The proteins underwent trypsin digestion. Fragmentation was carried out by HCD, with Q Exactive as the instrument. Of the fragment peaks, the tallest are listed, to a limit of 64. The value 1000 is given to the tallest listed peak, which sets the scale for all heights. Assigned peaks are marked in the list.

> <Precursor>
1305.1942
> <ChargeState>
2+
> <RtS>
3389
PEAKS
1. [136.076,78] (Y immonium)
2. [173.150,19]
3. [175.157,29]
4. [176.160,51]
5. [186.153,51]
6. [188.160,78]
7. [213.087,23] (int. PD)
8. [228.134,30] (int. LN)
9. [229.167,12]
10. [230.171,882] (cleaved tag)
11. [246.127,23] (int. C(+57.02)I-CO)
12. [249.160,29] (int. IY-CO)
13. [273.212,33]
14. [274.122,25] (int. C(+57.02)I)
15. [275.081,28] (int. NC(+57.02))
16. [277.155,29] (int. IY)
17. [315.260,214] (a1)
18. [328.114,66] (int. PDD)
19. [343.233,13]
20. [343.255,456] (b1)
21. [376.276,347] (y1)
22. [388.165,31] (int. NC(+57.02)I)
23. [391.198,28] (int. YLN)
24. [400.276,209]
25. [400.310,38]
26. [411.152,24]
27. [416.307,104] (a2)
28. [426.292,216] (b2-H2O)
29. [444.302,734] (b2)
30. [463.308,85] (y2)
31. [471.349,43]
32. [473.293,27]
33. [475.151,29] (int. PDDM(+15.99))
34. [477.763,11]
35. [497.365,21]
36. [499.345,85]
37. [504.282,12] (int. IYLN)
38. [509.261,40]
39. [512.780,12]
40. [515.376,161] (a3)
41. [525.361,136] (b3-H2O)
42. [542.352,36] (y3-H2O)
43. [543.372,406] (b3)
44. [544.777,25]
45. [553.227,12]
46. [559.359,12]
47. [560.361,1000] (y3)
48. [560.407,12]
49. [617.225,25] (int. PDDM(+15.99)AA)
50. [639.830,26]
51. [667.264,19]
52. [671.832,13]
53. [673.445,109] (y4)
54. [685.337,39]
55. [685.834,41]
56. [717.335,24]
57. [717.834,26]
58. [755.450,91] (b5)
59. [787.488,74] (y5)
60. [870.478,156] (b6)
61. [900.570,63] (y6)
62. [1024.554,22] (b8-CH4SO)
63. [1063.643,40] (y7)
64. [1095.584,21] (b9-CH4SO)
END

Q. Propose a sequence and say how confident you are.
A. (+229.16)-LTVPDDM(+15.99)AANC(+57.02)IYLNIPSK(+229.16) (0.99)